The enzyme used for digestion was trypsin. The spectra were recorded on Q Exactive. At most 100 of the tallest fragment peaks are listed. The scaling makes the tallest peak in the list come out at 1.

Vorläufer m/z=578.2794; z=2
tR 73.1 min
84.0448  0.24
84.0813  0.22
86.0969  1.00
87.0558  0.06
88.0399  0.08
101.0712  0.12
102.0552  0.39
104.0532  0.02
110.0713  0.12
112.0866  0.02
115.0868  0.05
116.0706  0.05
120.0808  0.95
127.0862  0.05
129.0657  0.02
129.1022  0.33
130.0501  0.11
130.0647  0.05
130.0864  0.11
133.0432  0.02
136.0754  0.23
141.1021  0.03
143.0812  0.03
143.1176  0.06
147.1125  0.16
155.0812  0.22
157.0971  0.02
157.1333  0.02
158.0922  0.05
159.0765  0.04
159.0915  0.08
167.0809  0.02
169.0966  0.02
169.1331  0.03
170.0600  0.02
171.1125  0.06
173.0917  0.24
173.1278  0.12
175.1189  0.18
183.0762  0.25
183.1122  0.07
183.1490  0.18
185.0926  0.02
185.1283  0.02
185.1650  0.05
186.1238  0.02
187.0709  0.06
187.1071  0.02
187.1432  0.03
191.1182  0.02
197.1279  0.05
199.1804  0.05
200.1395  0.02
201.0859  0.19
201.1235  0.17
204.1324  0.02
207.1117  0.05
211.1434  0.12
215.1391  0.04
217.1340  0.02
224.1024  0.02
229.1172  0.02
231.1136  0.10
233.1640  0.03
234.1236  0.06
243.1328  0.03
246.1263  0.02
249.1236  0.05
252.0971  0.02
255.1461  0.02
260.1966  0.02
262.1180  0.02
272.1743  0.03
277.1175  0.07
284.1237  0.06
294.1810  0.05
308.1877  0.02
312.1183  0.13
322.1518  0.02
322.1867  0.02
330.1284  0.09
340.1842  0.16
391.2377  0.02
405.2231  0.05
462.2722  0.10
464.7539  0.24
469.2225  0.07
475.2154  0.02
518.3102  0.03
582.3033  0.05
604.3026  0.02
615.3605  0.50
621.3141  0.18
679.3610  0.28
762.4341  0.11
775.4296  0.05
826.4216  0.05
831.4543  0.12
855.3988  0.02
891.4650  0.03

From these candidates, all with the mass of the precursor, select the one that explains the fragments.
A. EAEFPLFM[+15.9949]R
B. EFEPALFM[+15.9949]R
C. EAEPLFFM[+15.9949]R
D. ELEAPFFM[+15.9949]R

Choice A (EAEFPLFM[+15.9949]R). Matched b and y ions: 9 for A, 5 for B, 6 for C and 4 for D.

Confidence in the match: very high
Fragment ions: y1 at 175.12, y2 at 322.15, y3 at 469.22, y4 at 582.30, y5 at 679.36, y5++ at 340.18, y6 at 826.42, b2 at 201.09, b3 at 330.13, y1-NH3 at 158.09, y3-CH4SO at 405.22, y4-CH4SO at 518.31, y5-CH4SO at 615.36, y7-CH4SO at 891.47, b2-H2O at 183.08, b3-H2O at 312.12, a1 at 102.06, a2 at 173.09, PL-CO internal at 183.15, PL internal at 211.14, EF-CO internal at 249.12, EF internal at 277.12, immonium E-H2O at 84.04, immonium L/I at 86.10, immonium M at 104.05, immonium R-NH3 at 112.09, immonium F at 120.08